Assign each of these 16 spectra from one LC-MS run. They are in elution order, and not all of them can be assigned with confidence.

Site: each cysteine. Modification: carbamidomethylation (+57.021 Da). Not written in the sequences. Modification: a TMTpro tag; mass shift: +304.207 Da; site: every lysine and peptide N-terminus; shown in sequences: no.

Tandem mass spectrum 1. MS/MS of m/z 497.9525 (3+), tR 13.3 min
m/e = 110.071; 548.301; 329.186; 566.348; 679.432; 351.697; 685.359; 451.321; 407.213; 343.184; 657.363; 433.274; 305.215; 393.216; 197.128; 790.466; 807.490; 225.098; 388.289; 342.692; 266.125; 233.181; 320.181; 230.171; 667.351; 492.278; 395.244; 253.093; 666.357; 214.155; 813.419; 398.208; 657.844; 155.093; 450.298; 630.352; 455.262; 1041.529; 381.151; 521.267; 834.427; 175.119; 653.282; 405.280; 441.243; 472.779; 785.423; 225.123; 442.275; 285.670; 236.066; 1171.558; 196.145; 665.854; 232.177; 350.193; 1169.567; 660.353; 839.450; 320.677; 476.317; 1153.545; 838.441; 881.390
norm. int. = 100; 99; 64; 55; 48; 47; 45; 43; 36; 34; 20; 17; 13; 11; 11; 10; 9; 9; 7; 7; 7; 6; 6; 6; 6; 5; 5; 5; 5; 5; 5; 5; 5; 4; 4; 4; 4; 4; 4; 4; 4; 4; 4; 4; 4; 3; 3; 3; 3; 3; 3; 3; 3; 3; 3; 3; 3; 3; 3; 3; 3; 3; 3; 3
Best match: QDHQLDK 99%
Monoisotopic mass: 1490.8338 Da; Error: +1.2 ppm; Bond coverage: 6 of 6; Precursor neutral mass: 1490.836 Da
Fragment matches:
  110.071 imm H
  225.098 int DH-CO
  253.093 int DH
  266.125 int HQ
  305.215 cleaved tag
  343.184 b3++
  381.151 int DHQ
  395.244 y4-H2O++
  398.208 b4-H2O++
  405.280 a1
  407.213 b4++
  433.274 b1
  451.321 y1
  472.779 y5++
  492.278 p-NH3+++
  521.267 b6++
  548.301 b2
  566.348 y2
  657.363 a3
  667.351 b3-H2O
  679.432 y3
  685.359 b3
  785.423 a4
  790.466 y4-NH3
  807.490 y4
  813.419 b4
  1041.529 b6

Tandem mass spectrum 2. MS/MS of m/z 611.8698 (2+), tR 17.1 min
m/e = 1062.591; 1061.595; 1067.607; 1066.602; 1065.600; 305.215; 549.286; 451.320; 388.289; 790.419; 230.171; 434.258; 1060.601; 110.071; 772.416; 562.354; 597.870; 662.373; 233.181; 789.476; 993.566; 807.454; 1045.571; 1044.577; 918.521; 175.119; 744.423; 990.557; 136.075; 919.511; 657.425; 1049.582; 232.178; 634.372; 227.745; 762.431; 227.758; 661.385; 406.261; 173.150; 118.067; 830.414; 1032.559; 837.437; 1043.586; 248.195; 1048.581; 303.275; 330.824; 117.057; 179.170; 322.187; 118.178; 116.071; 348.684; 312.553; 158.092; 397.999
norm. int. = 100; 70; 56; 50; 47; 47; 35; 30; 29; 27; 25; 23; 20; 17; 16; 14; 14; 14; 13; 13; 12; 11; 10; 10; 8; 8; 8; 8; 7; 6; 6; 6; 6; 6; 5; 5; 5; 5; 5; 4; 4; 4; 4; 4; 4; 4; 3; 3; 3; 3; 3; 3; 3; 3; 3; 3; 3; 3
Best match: no reliable match
Precursor neutral mass: 1221.725 Da

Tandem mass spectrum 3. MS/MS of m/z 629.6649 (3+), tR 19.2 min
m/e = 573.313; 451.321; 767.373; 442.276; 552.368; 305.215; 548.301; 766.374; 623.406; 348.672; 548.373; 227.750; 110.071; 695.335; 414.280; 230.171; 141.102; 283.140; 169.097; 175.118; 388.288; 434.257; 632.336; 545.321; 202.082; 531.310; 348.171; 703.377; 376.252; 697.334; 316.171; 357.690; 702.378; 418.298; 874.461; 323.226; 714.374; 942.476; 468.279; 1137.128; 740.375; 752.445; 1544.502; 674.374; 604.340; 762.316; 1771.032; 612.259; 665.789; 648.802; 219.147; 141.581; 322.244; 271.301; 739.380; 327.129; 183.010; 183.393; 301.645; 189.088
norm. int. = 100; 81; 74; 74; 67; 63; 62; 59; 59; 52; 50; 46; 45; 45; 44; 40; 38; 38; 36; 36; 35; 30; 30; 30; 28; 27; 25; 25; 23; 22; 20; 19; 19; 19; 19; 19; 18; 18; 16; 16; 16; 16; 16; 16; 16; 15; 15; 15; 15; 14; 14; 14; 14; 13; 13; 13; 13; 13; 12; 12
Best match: ENM(+15.99)APANSEATK 99%
Monoisotopic mass: 1885.9701 Da; Error: +1.5 ppm; Bond coverage: 8 of 11; Precursor neutral mass: 1885.973 Da
Fragment matches:
  283.140 int PAN
  305.215 cleaved tag
  434.257 b1
  451.321 y1
  548.301 b2
  552.368 y2
  623.406 y3
  695.335 b3
  702.378 b4-CH4SO
  752.445 y4
  766.374 b4

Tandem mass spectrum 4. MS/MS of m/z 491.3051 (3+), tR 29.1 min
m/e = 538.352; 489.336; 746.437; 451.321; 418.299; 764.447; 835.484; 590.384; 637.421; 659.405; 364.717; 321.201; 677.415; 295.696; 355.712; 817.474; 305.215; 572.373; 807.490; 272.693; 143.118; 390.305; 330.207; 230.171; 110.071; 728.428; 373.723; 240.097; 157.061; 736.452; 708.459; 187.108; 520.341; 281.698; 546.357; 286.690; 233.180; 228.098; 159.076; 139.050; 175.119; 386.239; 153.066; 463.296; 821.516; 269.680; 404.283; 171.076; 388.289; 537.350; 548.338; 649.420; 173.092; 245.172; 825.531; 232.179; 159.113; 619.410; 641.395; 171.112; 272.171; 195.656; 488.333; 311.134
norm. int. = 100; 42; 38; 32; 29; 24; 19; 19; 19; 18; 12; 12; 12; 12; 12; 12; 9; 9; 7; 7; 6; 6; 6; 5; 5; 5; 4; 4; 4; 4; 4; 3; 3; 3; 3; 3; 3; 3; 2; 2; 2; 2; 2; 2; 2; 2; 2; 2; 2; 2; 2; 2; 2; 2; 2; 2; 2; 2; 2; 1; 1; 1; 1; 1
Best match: LATQM(+15.99)RK 25%
Precursor neutral mass: 1470.893 Da
Fragment matches:
  295.696 y2-NH3++
  305.215 cleaved tag
  390.305 a1
  418.299 b1
  451.321 y1
  489.336 b2
  572.373 b3-H2O
  590.384 b3
  736.452 p++

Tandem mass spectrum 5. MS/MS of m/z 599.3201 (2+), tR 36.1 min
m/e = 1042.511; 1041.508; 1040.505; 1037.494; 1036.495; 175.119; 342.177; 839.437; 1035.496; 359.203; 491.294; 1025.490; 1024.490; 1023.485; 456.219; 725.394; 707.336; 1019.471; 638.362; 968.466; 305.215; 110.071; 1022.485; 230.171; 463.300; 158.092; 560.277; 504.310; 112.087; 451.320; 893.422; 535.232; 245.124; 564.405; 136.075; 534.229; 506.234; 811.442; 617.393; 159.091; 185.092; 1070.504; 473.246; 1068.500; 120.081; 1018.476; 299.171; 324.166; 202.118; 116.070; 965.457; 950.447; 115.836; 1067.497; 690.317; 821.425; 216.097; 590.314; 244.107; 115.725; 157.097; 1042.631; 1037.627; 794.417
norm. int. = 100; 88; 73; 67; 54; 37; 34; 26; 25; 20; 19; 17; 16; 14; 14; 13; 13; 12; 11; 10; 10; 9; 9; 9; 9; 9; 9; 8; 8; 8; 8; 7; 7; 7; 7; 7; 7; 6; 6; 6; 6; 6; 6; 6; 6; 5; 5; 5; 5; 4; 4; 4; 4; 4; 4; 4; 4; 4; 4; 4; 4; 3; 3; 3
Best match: WFSNPSR 99%
Monoisotopic mass: 1196.6263 Da; Error: -0.5 ppm; Bond coverage: 5 of 6; Precursor neutral mass: 1196.626 Da
Fragment matches:
  112.087 imm R-NH3
  120.081 imm F
  158.092 y1-NH3
  159.091 imm W
  175.119 y1
  245.124 y2-NH3
  305.215 cleaved tag
  342.177 y3-NH3
  359.203 y3
  456.219 y4-NH3
  463.300 a1
  473.246 y4
  491.294 b1
  560.277 y5
  590.314 p-H2O++
  638.362 b2
  690.317 y6-NH3
  725.394 b3
  811.442 a4
  821.425 b4-H2O
  839.437 b4

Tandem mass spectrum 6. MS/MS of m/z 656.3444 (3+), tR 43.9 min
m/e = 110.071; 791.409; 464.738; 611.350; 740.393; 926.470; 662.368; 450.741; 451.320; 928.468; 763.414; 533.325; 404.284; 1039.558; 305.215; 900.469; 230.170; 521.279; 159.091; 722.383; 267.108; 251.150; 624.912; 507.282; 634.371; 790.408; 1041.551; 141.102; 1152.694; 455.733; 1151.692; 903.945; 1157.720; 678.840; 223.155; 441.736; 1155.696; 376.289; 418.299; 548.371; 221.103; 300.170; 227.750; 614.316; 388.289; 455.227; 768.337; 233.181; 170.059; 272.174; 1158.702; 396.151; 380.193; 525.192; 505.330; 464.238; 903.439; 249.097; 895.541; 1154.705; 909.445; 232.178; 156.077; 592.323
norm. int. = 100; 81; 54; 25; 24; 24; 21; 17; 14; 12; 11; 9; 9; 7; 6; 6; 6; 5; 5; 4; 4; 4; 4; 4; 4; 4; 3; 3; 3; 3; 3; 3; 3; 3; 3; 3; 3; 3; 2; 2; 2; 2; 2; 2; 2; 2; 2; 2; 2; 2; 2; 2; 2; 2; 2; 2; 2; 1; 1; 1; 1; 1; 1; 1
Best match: VEEEHLWECK 99%
Monoisotopic mass: 1966.0115 Da; Error: -0.1 ppm; Bond coverage: 9 of 9; Precursor neutral mass: 1966.011 Da
Fragment matches:
  110.071 imm H
  159.091 imm W
  223.155 int HL-CO
  249.097 int EH-H2O
  251.150 int HL
  267.108 int EH
  272.174 int LW-CO
  300.170 int LW
  305.215 cleaved tag
  376.289 a1
  380.193 int EHL
  396.151 int EEH
  404.284 b1
  451.320 y1
  455.227 y4-NH3++
  455.733 b5-H2O++
  464.738 b5++
  505.330 a2
  521.279 b6++
  525.192 int EEEH
  533.325 b2
  611.350 y2
  614.316 b7++
  634.371 a3
  662.368 b3
  678.840 b8++
  722.383 y3-H2O
  740.393 y3
  763.414 a4
  791.409 b4
  900.469 a5
  909.445 y4-NH3
  926.470 y4
  928.468 b5
  1039.558 y5
  1041.551 b6

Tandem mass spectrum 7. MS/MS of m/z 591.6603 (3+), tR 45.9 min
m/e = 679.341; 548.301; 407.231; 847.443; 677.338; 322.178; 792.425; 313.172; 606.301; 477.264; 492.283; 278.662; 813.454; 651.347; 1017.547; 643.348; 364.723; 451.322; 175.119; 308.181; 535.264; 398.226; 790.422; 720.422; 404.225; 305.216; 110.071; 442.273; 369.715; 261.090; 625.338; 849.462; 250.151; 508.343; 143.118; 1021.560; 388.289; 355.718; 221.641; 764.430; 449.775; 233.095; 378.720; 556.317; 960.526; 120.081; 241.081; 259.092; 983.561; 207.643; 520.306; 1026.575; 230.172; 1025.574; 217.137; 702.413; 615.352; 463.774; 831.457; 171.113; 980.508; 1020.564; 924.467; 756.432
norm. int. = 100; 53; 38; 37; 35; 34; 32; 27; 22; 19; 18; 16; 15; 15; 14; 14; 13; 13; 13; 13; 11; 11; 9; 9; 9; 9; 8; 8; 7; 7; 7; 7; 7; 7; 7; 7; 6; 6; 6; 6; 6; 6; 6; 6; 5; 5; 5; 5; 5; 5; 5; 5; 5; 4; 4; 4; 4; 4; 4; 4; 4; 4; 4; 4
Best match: HGGSLGLGLAAMGTAR 90%
Monoisotopic mass: 1771.9688 Da; Error: -5.5 ppm; Bond coverage: 13 of 15; Precursor neutral mass: 1771.959 Da
Fragment matches:
  110.071 imm H
  143.118 int LG-CO
  171.113 int LG
  175.119 y1
  221.641 b1++
  250.151 b2++
  278.662 b3++
  305.216 cleaved tag
  313.172 b4-H2O++
  322.178 b4++
  369.715 b5-H2O++
  378.720 b5++
  398.226 b6-H2O++
  404.225 y4
  407.231 b6++
  442.273 b1
  463.774 b7++
  492.283 b8++
  535.264 y5
  556.317 b3
  606.301 y6
  615.352 a4
  625.338 b4-H2O
  643.348 b4
  677.338 y7
  756.432 b5
  790.422 y8
  813.454 b6
  847.443 y9
  960.526 y10
  983.561 b8
  1017.547 y11

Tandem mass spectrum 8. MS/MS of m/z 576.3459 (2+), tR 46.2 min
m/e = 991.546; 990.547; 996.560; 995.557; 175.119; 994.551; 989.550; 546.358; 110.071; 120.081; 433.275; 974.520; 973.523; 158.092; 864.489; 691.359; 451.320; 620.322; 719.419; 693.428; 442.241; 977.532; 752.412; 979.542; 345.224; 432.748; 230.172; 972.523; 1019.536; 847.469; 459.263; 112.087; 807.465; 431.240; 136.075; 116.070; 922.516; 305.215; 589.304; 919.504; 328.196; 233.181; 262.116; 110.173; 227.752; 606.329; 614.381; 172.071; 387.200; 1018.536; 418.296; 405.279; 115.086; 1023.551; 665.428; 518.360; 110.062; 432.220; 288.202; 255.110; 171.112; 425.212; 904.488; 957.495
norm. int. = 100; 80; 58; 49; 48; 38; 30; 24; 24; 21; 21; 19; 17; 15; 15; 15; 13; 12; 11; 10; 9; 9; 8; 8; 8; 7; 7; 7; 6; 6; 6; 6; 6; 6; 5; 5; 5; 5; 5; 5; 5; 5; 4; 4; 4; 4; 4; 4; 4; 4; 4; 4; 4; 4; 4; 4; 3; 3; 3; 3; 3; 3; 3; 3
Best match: QLFNGLR 99%
Monoisotopic mass: 1150.6783 Da; Error: -0.9 ppm; Bond coverage: 6 of 6; Precursor neutral mass: 1150.677 Da
Fragment matches:
  112.087 imm R-NH3
  120.081 imm F
  158.092 y1-NH3
  175.119 y1
  288.202 y2
  305.215 cleaved tag
  328.196 y3-NH3
  345.224 y3
  405.279 a1
  432.220 int LFNG
  433.275 b1
  442.241 y4-NH3
  459.263 y4
  518.360 a2
  546.358 b2
  589.304 y5-NH3
  606.329 y5
  665.428 a3
  693.428 b3
  719.419 y6
  807.465 b4
  847.469 b5-NH3
  864.489 b5

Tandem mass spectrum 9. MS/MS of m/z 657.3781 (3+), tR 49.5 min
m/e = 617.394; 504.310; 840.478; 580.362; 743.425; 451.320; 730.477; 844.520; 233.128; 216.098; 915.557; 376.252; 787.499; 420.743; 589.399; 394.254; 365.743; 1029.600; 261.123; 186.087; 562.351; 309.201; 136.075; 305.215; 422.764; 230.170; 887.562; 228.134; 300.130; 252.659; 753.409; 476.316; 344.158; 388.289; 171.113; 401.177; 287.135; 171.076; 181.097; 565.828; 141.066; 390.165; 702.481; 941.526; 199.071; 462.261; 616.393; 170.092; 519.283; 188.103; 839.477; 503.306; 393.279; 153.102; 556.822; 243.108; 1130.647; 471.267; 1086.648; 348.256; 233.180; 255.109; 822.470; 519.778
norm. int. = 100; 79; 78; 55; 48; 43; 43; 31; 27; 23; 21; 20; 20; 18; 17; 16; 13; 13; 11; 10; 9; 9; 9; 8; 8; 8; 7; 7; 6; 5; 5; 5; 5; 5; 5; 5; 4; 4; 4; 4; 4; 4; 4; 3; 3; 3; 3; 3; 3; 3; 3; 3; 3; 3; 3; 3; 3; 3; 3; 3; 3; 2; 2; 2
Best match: AQILGGANTPYEK 99%
Monoisotopic mass: 1969.1130 Da; Error: -0.3 ppm; Bond coverage: 12 of 12; Precursor neutral mass: 1969.112 Da
Fragment matches:
  136.075 imm Y
  171.113 int LG
  186.087 int AN
  188.103 int NT-CO
  216.098 int NT
  228.134 int LGG
  233.128 int PY-CO
  243.108 int GAN
  261.123 int PY
  287.135 int ANT
  300.130 int GGAN
  305.215 cleaved tag
  344.158 int GANT
  348.256 a1
  376.252 b1
  390.165 int PYE
  420.743 y4++
  451.320 y1
  462.261 y5-H2O++
  471.267 y5++
  476.316 a2
  504.310 b2
  519.283 y6-H2O++
  519.778 y6-NH3++
  562.351 y2-H2O
  580.362 y2
  589.399 a3
  617.394 b3
  702.481 a4
  730.477 b4
  743.425 y3
  787.499 b5
  822.470 y4-H2O
  840.478 y4
  844.520 b6
  887.562 a7
  915.557 b7
  941.526 y5
  1029.600 b8
  1130.647 b9

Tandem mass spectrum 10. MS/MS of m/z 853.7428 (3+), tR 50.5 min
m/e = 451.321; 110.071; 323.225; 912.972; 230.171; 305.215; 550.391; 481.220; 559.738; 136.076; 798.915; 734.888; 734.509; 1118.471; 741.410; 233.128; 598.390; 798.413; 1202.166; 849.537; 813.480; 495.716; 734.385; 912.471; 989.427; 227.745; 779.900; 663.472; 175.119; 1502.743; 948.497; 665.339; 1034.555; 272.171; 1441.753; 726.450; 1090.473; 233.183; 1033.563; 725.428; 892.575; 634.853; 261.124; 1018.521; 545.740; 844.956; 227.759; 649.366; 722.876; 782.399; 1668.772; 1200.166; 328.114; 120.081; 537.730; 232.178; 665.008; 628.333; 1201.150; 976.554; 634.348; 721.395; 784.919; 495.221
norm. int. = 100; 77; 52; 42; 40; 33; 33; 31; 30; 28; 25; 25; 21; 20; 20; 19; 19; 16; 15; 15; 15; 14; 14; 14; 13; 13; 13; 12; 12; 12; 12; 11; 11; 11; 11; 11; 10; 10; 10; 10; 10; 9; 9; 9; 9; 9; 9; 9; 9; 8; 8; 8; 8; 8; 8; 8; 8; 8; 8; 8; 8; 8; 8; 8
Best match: none found
Precursor neutral mass: 2558.207 Da

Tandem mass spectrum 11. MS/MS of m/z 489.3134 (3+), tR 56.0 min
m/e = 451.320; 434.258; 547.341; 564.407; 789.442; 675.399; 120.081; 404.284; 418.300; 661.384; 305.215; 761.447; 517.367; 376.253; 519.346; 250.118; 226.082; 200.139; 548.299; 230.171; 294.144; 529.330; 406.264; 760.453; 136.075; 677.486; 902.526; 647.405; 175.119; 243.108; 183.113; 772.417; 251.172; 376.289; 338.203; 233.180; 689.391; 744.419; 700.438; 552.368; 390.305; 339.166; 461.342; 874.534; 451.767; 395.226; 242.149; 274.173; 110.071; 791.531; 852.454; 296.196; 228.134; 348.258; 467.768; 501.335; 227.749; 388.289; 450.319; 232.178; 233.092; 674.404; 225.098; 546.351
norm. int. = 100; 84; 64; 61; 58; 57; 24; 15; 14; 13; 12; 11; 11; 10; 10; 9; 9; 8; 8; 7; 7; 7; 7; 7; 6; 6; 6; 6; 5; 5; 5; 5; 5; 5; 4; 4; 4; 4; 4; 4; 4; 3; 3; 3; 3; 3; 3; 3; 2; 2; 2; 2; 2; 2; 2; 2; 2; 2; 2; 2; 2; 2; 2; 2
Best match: ELQNLLK 60%; EIQNLIK 35%
Mass alone cannot separate the I and L versions.
Precursor neutral mass: 1464.918 Da
Fragment matches under the best match:
  200.139 int NL-CO
  228.134 int NL
  242.149 int LQ
  243.108 int QN
  305.215 cleaved tag
  406.264 a1
  434.258 b1
  451.320 y1
  519.346 a2
  529.330 b2-H2O
  547.341 b2
  564.407 y2
  647.405 a3
  675.399 b3
  677.486 y3
  761.447 a4
  772.417 b4-NH3
  789.442 b4
  791.531 y4
  874.534 a5
  902.526 b5

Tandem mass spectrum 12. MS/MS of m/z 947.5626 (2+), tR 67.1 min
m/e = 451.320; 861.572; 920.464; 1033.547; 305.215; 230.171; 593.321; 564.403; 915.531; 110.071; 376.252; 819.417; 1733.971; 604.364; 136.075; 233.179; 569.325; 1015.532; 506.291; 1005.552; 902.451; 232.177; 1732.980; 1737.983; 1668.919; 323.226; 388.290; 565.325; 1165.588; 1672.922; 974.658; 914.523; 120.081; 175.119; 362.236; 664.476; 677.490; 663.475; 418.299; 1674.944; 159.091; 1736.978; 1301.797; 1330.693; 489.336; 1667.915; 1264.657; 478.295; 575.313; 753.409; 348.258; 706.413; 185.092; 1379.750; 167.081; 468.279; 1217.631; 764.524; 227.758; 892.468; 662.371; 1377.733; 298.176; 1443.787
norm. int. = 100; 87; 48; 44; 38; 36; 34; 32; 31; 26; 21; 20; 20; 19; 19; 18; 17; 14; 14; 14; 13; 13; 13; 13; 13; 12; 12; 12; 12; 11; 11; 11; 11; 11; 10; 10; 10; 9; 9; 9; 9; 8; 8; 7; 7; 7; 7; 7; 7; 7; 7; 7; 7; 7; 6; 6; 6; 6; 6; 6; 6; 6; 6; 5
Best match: GGSSPETLPSLLK 99%
Monoisotopic mass: 1893.1068 Da; Error: +2.0 ppm; Bond coverage: 10 of 12; Precursor neutral mass: 1893.111 Da
Fragment matches:
  167.081 int SP-H2O
  185.092 int SP
  298.176 int LPS
  305.215 cleaved tag
  362.236 b1
  451.320 y1
  478.295 a3
  506.291 b3
  564.403 y2
  565.325 a4
  575.313 b4-H2O
  593.321 b4
  677.490 y3
  764.524 y4
  819.417 b6
  861.572 y5
  892.468 a7
  902.451 b7-H2O
  920.464 b7
  974.658 y6
  1005.552 a8
  1015.532 b8-H2O
  1033.547 b8
  1217.631 b10
  1301.797 y9
  1443.787 b12

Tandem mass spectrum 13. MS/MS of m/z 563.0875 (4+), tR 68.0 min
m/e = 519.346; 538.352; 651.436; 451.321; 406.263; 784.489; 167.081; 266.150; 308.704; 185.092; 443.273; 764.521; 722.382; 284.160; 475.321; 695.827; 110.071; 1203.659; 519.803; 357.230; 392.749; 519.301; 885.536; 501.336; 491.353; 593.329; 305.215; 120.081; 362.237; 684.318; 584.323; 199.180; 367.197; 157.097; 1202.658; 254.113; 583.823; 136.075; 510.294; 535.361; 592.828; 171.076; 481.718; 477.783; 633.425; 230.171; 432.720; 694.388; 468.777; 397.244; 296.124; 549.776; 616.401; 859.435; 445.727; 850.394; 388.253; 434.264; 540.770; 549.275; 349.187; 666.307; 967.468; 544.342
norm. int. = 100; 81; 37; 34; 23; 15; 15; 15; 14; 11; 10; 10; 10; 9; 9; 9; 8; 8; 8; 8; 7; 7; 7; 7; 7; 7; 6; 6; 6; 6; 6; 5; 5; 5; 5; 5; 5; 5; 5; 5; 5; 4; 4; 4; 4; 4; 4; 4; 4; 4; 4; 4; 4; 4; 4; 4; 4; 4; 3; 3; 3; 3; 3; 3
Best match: TLPPATSTEPSVILSK 99%
Monoisotopic mass: 2248.3175 Da; Error: +1.5 ppm; Bond coverage: 10 of 15; Precursor neutral mass: 2248.321 Da
Fragment matches:
  157.097 int PS-CO
  167.081 int PS-H2O
  185.092 int PS
  266.150 int PPA
  284.160 int PSV
  305.215 cleaved tag
  367.197 int PPAT
  397.244 int PSVI
  406.263 b1
  451.321 y1
  491.353 a2
  501.336 b2-H2O
  519.346 b2
  538.352 y2
  616.401 b3
  633.425 y3-H2O
  651.436 y3
  764.521 y4
  784.489 b5
  885.536 b6
  1202.658 b9

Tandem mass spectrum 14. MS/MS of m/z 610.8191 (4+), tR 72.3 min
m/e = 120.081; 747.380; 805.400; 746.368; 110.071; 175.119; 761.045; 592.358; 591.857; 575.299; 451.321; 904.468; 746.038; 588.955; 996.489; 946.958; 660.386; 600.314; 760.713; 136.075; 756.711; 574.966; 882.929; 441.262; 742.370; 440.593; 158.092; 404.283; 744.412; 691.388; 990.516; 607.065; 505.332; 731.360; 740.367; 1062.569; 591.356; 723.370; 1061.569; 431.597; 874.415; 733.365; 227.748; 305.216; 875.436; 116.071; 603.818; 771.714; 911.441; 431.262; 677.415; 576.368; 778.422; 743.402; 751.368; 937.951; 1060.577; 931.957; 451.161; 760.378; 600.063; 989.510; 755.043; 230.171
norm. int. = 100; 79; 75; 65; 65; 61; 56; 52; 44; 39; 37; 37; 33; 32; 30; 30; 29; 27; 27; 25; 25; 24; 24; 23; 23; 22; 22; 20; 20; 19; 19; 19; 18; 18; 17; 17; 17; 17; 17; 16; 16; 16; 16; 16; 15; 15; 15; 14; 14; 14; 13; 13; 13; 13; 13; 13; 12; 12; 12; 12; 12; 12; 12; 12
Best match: unknown
Precursor neutral mass: 2439.247 Da

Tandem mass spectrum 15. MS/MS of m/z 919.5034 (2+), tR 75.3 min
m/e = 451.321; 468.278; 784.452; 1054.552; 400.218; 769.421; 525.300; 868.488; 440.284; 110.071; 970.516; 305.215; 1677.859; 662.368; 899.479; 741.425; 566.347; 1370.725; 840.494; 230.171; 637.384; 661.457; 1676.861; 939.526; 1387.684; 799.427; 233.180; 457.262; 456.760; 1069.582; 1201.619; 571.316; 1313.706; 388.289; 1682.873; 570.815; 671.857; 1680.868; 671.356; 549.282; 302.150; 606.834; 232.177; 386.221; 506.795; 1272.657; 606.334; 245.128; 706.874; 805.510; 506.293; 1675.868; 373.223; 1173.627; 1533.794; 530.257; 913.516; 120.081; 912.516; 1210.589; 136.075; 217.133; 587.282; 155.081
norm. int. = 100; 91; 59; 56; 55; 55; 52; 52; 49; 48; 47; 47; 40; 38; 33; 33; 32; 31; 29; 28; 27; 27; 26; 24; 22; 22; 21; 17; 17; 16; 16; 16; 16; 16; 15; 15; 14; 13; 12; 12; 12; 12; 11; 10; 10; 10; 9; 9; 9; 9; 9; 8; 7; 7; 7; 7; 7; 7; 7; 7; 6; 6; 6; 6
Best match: YGPFVADFADK 99%
Monoisotopic mass: 1836.9907 Da; Error: +0.8 ppm; Bond coverage: 9 of 10; Precursor neutral mass: 1836.992 Da
Fragment matches:
  120.081 imm F
  136.075 imm Y
  155.081 int GP
  217.133 int PF-CO
  245.128 int PF
  302.150 int GPF
  305.215 cleaved tag
  440.284 a1
  451.321 y1
  468.278 b1
  525.300 b2
  530.257 int PFVAD
  566.347 y2
  637.384 y3
  741.425 a4
  769.421 b4
  784.452 y4
  840.494 a5
  868.488 b5
  899.479 y5
  939.526 b6
  970.516 y6
  1054.552 b7
  1069.582 y7
  1173.627 a8
  1201.619 b8
  1272.657 b9
  1313.706 y9
  1370.725 y10
  1387.684 b10

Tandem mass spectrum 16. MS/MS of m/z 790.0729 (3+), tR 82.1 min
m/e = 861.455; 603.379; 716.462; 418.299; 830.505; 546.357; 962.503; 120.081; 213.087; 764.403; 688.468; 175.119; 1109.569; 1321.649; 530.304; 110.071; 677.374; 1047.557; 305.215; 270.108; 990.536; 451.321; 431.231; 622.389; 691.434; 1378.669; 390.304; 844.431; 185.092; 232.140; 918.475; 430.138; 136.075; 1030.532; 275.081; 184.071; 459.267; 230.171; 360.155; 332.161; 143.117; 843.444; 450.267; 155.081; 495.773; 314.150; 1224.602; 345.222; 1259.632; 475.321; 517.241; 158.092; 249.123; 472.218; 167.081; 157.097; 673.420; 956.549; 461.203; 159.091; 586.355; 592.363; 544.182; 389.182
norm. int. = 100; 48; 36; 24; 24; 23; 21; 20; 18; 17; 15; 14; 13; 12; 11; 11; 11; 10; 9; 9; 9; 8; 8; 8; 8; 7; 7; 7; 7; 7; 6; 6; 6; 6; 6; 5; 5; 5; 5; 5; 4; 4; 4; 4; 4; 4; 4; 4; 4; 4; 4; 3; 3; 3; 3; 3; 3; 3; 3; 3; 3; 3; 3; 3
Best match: LQGINCGPDFTPSFANLGR 99%
Monoisotopic mass: 2367.1966 Da; Error: +0.1 ppm; Bond coverage: 18 of 18; Precursor neutral mass: 2367.197 Da
Fragment matches:
  120.081 imm F
  155.081 int GP
  157.097 int PS-CO
  158.092 y1-NH3
  167.081 int PS-H2O
  175.119 y1
  185.092 int PS
  213.087 int PD
  232.140 y2
  249.123 int FT
  270.108 int GPD
  275.081 int NC
  305.215 cleaved tag
  314.150 int PSF-H2O
  332.161 int PSF
  345.222 y3
  360.155 int PDF
  390.304 a1
  418.299 b1
  430.138 int CGPD
  431.231 y8++
  459.267 y4
  461.203 int PDFT
  517.241 int PSFAN
  530.304 y5
  546.357 b2
  586.355 b3-NH3
  603.379 b3
  677.374 y6
  688.468 a4
  716.462 b4
  764.403 y7
  830.505 b5
  843.444 y8-H2O
  844.431 y8-NH3
  861.455 y8
  962.503 y9
  990.536 b6
  1030.532 b7-NH3
  1047.557 b7
  1109.569 y10
  1224.602 y11
  1259.632 b9
  1321.649 y12
  1378.669 y13

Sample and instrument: Species: Homo sapiens. Conditions of this sample: material: cells. The proteins had been digested by trypsin. Peptide fragmentation: HCD.